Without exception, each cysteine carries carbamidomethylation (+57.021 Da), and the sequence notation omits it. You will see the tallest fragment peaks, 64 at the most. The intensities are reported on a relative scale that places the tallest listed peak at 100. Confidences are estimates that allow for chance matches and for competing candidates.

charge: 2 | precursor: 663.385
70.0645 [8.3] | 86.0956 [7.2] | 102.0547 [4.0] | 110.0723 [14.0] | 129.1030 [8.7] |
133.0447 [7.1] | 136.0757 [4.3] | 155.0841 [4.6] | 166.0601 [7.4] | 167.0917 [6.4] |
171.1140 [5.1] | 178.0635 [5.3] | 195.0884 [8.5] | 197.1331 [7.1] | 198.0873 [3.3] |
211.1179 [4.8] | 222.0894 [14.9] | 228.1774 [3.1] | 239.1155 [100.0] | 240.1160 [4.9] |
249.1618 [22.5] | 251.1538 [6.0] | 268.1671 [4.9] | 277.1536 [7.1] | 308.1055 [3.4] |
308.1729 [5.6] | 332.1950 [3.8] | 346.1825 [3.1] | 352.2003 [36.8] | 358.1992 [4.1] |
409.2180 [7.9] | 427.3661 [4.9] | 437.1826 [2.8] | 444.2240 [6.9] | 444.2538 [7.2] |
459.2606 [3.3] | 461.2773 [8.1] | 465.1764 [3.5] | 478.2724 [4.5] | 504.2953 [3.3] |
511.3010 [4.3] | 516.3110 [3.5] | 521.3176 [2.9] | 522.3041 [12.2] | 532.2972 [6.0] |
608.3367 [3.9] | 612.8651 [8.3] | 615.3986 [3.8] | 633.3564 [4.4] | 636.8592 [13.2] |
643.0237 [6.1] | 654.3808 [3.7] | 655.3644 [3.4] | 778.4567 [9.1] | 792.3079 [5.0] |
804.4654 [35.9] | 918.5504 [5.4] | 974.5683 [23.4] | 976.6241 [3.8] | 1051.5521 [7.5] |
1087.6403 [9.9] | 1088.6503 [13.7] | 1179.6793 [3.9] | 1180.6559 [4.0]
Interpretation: THLGLPVFNTVK - high
Modified residues: none
Elemental formula: C62H100N16O16
Calculated mass: 1324.7503 Da
Intensity explained: 56%
Backbone bonds with an ion: 7 of 11
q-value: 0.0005
Explained peaks:
461.2773	y_4
608.3367	y_5
804.4654	y_7
974.5683	y_9
1087.6403	y_10
612.8651	y_11 2+
239.1155	b_2
352.2003	b_3
409.2180	b_4
522.3041	b_5
129.1030	y_1-H2O
444.2538	y_4-NH3
504.2953	b_5-H2O
211.1179	a_2
654.3808	parent-H2O 2+
171.1140	int. LG
268.1671	int. GLP
308.1729	int. HLG
70.0645	P immonium
86.0956	L/I immonium
110.0723	H immonium
240.1160	b_2 iso1

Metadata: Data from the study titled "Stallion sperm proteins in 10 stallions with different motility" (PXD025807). The sample comes from Equus caballus. Experimental condition: material: spermatozoa; method: reversed-phase UHPLC, positive ESI, Q-TOF, auto MS/MS, label-free. The sample was digested using trypsin. Method used for fragmentation: CID.